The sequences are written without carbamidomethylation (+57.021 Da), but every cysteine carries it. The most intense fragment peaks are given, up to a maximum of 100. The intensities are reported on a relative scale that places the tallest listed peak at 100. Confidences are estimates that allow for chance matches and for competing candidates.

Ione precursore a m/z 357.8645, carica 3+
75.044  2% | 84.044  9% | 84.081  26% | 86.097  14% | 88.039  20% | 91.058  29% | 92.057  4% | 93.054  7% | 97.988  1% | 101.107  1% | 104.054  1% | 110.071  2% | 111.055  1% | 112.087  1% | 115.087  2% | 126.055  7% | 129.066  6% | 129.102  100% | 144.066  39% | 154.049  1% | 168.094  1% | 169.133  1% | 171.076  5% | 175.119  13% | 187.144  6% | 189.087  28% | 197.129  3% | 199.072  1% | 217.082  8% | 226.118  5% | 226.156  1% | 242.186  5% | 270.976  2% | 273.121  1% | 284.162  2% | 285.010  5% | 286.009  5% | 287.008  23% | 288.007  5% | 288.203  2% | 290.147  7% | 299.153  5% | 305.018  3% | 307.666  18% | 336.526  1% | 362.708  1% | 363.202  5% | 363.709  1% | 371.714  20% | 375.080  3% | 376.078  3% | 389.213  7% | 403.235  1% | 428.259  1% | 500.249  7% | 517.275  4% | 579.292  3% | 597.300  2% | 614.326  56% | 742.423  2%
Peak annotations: 175.119 [y(1) +R], 290.147 [y(2) +D], 389.213 [y(3) +V], 517.275 [y(4) +Q], 614.326 [y(5) +P], 307.666 [y(5)^2], 742.423 [y(6) +K], 371.714 [y(6)^2], 428.259 [y(7)^2 +I], 217.082 [b(2) +DT], 273.121 [y(2)-NH3], 500.249 [y(4)-NH3], 597.300 [y(5)-NH3], 299.153 [y(5)-NH3^2], 362.708 [y(6)-H2O^2], 363.202 [y(6)-NH3^2], 199.072 [b(2)-H2O], 88.039 [a(1)], 189.087 [a(2)], 226.118 [internal-PQ], 226.156 [internal-KP], 242.186 [internal-IK], 84.044 [immonium Q-NH3], 84.081 [immonium K-NH3], 86.097 [immonium L/I], 101.107 [immonium K], 112.087 [immonium R-NH3]
Peptide: DTIKPQVDR
ID confidence: 0.99
Mods: none; Precursor mass error: -0.3 ppm; Share of listed intensity explained: 49%; Bonds covered: 7 of 8; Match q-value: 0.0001; Protein match: Adenosylhomocysteinase (ahcy-1, P27604); Location: 321-329; Species: Caenorhabditis elegans; Residues whose order the peaks leave open: D1-T2

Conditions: The sample is from Caenorhabditis elegans. Young adult worms sonicated in PTS buffer; biotinylated proteins enriched on streptavidin agarose; reduced, alkylated, trypsin digested, detergent removed, C18 desalted. Sample details: material: whole animals, neuronal proteins labelled by TurboID; genotype: pkc-1(nj3) loss of function; pan-neuronal TurboID; time: young adult; extract: streptavidin-enriched proteins, total peptides. The peptides result from digestion with trypsin. Fragment spectra were generated by HCD and measured on Q Exactive HF.